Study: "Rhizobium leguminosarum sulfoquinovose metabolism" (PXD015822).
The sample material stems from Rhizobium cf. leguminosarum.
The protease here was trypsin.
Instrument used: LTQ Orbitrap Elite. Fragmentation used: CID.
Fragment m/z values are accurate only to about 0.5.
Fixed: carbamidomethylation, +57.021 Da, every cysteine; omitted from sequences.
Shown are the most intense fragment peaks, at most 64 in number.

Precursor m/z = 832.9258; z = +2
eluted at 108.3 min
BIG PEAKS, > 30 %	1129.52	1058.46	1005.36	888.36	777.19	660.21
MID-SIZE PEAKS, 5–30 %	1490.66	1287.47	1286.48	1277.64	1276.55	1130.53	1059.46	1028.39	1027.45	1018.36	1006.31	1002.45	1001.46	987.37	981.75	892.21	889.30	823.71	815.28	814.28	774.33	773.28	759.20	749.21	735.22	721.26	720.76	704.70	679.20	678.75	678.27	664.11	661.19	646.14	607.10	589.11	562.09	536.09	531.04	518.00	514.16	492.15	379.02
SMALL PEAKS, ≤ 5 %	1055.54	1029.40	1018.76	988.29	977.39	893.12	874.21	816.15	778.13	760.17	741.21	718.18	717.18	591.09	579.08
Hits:
  GEAMFAGIDIPALGFR (prob. 50%)
  GEAMFAGIDLPALGFR (prob. 50%)
Assigned peaks (first sequence): 379.02 y3, 492.15 y4, 518.00 b5-H2O, 536.09 b5, 579.08 a6, 589.11 b6-H2O, 607.10 b6, 646.14 b7-H2O, 660.21 y6, 661.19 y6 iso1, 664.11 b7, 749.21 a8, 759.20 b8-H2O, 760.17 b8-H2O iso1, 773.28 y7, 774.33 y7 iso1, 777.19 b8, 778.13 b8 iso1, 874.21 b9-H2O, 888.36 y8, 889.30 y8 iso1, 892.21 b9, 893.12 b9 iso1, 977.39 a10, 987.37 b10-H2O, 988.29 b10-H2O iso1, 1001.46 y9, 1002.45 y9 iso1, 1005.36 b10, 1006.31 b10 iso1, 1058.46 y10, 1059.46 y10 iso1, 1129.52 y11, 1130.53 y11 iso1, 1276.55 y12, 1277.64 y12 iso1, 1286.48 b13, 1287.47 b13 iso1, 1490.66 b15